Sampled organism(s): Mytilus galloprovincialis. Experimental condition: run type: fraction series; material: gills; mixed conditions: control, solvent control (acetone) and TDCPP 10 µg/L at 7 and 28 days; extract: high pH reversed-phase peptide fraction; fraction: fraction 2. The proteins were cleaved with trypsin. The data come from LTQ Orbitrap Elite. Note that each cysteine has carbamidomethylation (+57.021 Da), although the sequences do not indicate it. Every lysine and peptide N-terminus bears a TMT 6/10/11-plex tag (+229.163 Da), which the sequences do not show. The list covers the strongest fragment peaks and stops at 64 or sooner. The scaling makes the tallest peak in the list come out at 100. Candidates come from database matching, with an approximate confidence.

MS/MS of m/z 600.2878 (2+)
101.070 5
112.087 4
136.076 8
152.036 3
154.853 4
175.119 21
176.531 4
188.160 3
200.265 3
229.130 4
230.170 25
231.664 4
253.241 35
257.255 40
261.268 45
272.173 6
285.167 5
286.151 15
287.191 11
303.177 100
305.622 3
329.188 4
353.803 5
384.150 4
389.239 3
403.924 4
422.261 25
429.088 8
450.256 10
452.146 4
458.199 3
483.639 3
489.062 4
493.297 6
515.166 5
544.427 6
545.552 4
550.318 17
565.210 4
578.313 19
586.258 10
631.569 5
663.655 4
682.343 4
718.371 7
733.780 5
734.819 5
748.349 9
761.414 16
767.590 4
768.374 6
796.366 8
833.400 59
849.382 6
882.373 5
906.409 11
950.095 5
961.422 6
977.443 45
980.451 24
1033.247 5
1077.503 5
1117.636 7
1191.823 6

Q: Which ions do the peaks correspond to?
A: y1 = 175.119, y2 = 303.177, b1 = 287.191, b2 = 450.256, b3 = 578.313, y2-H2O = 285.167, y2-NH3 = 286.151, y4-NH3 = 458.199, y7-CH4SO = 849.382, b5-CH4SO = 718.371, b6-CH4SO = 833.400, a2 = 422.261, a3 = 550.318, imm Q = 101.070, imm R-NH3 = 112.087, imm Y = 136.076, cleaved tag = 230.170

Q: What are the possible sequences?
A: GYQM(+15.99)GDQR (95%)

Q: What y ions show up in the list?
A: y1 and y2.